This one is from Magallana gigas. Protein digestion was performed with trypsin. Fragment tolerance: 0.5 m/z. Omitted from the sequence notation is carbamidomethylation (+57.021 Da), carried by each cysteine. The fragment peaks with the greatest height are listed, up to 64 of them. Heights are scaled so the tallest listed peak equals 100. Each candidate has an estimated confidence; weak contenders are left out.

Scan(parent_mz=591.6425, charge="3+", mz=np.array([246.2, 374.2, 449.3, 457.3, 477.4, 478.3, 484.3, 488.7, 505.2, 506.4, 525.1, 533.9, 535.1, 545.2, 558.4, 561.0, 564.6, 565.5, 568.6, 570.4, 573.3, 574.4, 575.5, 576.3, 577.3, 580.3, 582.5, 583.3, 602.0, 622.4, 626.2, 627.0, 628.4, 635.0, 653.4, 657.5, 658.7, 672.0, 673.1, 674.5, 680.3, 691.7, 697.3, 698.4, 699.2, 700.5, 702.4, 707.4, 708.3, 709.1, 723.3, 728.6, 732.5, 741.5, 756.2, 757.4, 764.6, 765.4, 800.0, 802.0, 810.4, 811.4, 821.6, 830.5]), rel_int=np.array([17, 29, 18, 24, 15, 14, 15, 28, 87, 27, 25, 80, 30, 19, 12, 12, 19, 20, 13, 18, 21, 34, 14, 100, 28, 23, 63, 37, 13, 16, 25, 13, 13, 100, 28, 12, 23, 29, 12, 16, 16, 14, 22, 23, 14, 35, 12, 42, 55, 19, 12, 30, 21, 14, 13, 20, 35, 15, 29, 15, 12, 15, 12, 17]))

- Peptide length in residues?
  16 amino acid residues.

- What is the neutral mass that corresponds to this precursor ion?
  With 1.00728 as the proton mass, (m/z − 1.00728) × 3 = 1771.906 Da.

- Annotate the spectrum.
  246.2 y_2 | 374.2 y_3 | 477.4 b_9^2+ | 505.2 y_4 | 506.4 y_4 isotope | 525.1 y_9^2+ or b_10-H2O^2+ | 533.9 b_10^2+ | 573.3 y_10^2+ | 576.3 y_5 | 577.3 y_5 isotope | 628.4 b_6 | 635.0 b_12^2+ | 700.5 b_13^2+ | 707.4 y_6 | 764.6 b_14^2+ | 800.0 b_15^2+

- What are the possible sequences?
  SKVQNAPVELMAMQAR
Confidence: 99%

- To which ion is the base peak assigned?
  m/z 576.3 represents y_5, namely the last 5 residues (AMQAR), charge 1+.